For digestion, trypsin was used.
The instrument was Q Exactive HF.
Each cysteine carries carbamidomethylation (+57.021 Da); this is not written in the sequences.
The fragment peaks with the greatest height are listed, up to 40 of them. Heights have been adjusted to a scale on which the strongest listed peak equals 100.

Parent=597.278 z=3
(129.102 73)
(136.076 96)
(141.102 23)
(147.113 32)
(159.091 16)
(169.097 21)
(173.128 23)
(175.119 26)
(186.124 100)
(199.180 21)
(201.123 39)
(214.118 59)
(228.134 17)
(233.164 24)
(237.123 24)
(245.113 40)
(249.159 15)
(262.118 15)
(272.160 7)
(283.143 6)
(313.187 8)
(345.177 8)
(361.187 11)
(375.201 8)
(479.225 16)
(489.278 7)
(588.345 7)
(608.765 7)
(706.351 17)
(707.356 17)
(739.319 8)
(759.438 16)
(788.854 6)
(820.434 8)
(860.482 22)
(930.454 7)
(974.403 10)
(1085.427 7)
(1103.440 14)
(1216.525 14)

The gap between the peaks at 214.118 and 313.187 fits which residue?
The interval measures 99.069 and matches valine (V), residue mass 99.068.

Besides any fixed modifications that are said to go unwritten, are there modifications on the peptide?
Negative.

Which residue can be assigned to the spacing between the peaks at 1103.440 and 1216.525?
Delta = 113.085; match: leucine or isoleucine (L/I) (residue mass 113.084).

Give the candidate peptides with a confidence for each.
NVVNFLENEDHPHPE
Estimated confidence: 0.99

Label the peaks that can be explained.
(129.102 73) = n/a
(136.076 96) = n/a
(141.102 23) = n/a
(147.113 32) = n/a
(159.091 16) = n/a
(169.097 21) = n/a
(173.128 23) = n/a
(175.119 26) = n/a
(186.124 100) = a2
(199.180 21) = n/a
(201.123 39) = n/a
(214.118 59) = b2
(228.134 17) = n/a
(233.164 24) = n/a
(237.123 24) = n/a
(245.113 40) = y2
(249.159 15) = n/a
(262.118 15) = n/a
(272.160 7) = n/a
(283.143 6) = n/a
(313.187 8) = b3
(345.177 8) = n/a
(361.187 11) = int VNF
(375.201 8) = int NFL
(479.225 16) = y4
(489.278 7) = n/a
(588.345 7) = n/a
(608.765 7) = y10^2
(706.351 17) = n/a
(707.356 17) = n/a
(739.319 8) = y12^2
(759.438 16) = n/a
(788.854 6) = y13^2
(820.434 8) = n/a
(860.482 22) = n/a
(930.454 7) = n/a
(974.403 10) = y8
(1085.427 7) = y9-18
(1103.440 14) = y9
(1216.525 14) = y10

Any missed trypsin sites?
Zero.

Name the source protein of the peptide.
Odorant-binding protein (P07435), residues 145 to 159.

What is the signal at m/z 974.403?
Peak m/z 974.403 -> y8: the last 8 residues (NEDHPHPE), charge 1+.